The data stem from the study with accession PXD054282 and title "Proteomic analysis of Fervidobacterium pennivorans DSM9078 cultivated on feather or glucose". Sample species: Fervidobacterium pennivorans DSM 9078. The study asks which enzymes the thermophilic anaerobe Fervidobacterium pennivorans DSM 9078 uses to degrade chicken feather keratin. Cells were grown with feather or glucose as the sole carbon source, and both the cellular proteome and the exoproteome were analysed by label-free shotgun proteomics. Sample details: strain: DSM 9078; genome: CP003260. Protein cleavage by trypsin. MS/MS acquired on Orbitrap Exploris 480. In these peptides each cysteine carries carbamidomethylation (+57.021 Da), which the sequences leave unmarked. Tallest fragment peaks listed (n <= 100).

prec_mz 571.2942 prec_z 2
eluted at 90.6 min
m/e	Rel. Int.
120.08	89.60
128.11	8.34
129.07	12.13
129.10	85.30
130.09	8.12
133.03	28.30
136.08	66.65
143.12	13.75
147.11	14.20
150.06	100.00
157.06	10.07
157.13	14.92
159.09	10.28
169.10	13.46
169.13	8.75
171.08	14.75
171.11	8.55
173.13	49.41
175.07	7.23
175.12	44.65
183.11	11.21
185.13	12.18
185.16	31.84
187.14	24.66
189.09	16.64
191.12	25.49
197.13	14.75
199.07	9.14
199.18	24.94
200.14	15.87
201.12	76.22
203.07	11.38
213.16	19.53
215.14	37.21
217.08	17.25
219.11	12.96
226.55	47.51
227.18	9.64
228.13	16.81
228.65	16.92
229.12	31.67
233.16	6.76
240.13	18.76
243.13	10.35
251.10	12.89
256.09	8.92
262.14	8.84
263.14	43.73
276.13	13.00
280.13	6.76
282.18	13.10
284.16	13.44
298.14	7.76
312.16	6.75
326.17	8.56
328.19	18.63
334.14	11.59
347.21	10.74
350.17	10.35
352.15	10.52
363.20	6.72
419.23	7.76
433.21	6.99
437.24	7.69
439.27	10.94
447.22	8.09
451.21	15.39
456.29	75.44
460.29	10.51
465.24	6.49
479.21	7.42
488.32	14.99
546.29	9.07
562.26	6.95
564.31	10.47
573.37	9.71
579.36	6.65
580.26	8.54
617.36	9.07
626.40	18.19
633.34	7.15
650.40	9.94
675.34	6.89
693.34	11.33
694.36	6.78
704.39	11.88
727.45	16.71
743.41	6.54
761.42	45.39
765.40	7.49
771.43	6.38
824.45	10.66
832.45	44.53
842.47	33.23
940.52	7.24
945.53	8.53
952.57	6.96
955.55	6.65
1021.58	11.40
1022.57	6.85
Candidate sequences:
#1 ITSYVEVSLM	0.99
Modified residues: none
Chemical formula: C51H84N10O17S
Error: +0.2 ppm
Intensity explained: 20%
Cleavages seen: 7 of 9
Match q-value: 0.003
Species: Fervidobacterium pennivorans
Neutral mass: 1140.574 Da
Termini: one end was not made by the enzyme
Stretches of unproven order: I1-T2, S3-Y4
Marked peaks:
| m/z | ion |
|---|---|
| 136.08 | Imm-Y |
| 150.06 | y(1) |
| 187.14 | a(2) |
| 197.13 | b(2)-H2O |
| 215.14 | b(2) |
| 263.14 | y(2) |
| 284.16 | b(3)-H2O |
| 350.17 | y(3) |
| 437.24 | a(4) |
| 447.22 | b(4)-H2O |
| 465.24 | b(4) |
| 546.29 | b(5)-H2O |
| 564.31 | b(5) |
| 675.34 | b(6)-H2O |
| 693.34 | b(6) |